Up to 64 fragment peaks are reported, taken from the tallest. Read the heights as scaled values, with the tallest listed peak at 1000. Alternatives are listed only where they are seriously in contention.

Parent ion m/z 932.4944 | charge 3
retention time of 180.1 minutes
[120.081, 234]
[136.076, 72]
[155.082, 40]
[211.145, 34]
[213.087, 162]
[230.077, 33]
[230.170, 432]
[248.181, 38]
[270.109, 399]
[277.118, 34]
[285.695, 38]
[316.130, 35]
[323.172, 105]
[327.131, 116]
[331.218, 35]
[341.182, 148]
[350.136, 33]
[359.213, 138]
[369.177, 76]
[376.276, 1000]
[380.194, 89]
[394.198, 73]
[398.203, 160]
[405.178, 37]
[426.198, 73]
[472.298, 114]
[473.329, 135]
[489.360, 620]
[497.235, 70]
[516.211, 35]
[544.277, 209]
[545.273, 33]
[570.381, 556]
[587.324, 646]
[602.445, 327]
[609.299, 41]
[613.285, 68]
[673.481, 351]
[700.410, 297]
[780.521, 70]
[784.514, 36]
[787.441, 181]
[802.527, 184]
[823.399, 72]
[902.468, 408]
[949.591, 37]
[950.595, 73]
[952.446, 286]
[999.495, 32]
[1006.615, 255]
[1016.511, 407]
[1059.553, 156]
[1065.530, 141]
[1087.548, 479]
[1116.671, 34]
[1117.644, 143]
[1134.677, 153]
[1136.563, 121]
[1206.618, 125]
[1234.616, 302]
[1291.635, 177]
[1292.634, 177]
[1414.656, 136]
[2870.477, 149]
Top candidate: (+229.16)-WFMEEIAYDITSHYPLPPK(+229.16) - high
Elemental formula: C128[13C]8H197N25[15N]2O34S; Calculated mass: 2794.4446 Da; Bond coverage: 10 of 18; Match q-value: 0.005; Taxon: Homo sapiens; Observed mass: 2794.461 Da; Residues the ladder does not order: W1-E4, Y8-D9, I10-H13, P15-L16
Labelled peaks: 120.081 (Imm-F), 136.076 (Imm-Y), 230.170 (intact tag), 285.695 (y3²⁺), 350.136 (internal AYD), 376.276 (y1), 472.298 (y6²⁺), 473.329 (y2), 570.381 (y3), 780.521 (y5), 823.399 (b4), 952.446 (b5), 1065.530 (b6), 1136.563 (b7), 1414.656 (b9)

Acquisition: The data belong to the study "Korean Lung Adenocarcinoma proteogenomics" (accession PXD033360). Organism: Homo sapiens. Sample conditions: material: lung tissue; clinical group: never-smoker lung adenocarcinoma without EGFR or ALK alteration; extract: tryptic peptides, high-pH reversed-phase fraction, global proteome; fraction: 12. Peptides were generated by digestion with trypsin. Acquisition details: instrument Q Exactive, fragmentation HCD.